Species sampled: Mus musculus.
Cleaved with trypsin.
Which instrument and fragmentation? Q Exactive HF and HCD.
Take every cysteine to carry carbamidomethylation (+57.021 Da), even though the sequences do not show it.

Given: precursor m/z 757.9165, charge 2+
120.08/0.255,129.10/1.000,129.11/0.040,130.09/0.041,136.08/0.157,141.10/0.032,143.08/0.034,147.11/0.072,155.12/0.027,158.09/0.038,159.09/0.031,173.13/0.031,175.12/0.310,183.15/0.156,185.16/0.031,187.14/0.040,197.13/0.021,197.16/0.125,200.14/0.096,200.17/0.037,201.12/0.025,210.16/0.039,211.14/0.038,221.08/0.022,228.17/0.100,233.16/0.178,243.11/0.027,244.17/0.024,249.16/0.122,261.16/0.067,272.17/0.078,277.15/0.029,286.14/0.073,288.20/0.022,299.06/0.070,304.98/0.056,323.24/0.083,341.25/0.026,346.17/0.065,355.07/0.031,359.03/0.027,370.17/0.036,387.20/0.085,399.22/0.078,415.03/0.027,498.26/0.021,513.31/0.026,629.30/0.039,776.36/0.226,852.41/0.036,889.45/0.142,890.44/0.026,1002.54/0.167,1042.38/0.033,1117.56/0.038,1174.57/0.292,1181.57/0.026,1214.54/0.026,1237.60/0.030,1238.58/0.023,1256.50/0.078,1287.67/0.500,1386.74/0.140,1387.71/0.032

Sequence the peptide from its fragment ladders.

Since the precursor at m/z 757.9165 has charge 2+, its neutral mass is 1513.818 Da.

y ions: C-terminus first, starting mass water plus a proton (19.018):
y1 175.12: +156.10 = R
y3 387.20: +212.08 = a gap consistent with D + P
y5 629.30: +242.10 = a gap consistent with N + Q
y6 776.36: +147.06 = F
y7 889.45: +113.09 = L/I
y8 1002.54: +113.09 = L/I
y9 1117.56: +115.02 = D
y10 1174.57: +57.01 = G
y11 1287.67: +113.10 = L/I
y12 1386.74: +99.07 = V
Between the last y ion and the whole peptide (MH+): 128.09 = K

b ions read from the N-terminal end; the starting point is a proton (1.007):
b2 228.17: +227.16 = a gap consistent with K + V
b3 341.25: +113.08 = L/I
b5 513.31: +172.06 = a gap consistent with D + G

Partial sequence: KVLGDLLF[242.10][212.08]R. I and L are not distinguished.

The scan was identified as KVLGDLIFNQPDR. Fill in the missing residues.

NQ accounts for the 242.10 gap (calc. 242.102).
PD accounts for the 212.08 gap (calc. 212.080).
Whole peptide: calculated 1513.825 Da, measured 1513.818.

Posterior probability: 0.99
Interpreted peaks: 175.12 is y1 +R | 387.20 is y3 +PD | 629.30 is y5 +NQ | 776.36 is y6 +F | 889.45 is y7 +I | 1002.54 is y8 +L | 1117.56 is y9 +D | 1174.57 is y10 +G | 1287.67 is y11 +L | 1386.74 is y12 +V | 228.17 is b2 +KV | 341.25 is b3 +L | 513.31 is b5 +GD | 158.09 is y1-NH3 | 370.17 is y3-NH3 | 210.16 is b2-H2O | 211.14 is b2-NH3 | 323.24 is b3-H2O | 200.17 is a2 | 233.16 is int IF-CO | 243.11 is int NQ | 261.16 is int IF | 286.14 is int LGD | 399.22 is int LGDL | 120.08 is F immonium | 129.11 is R immonium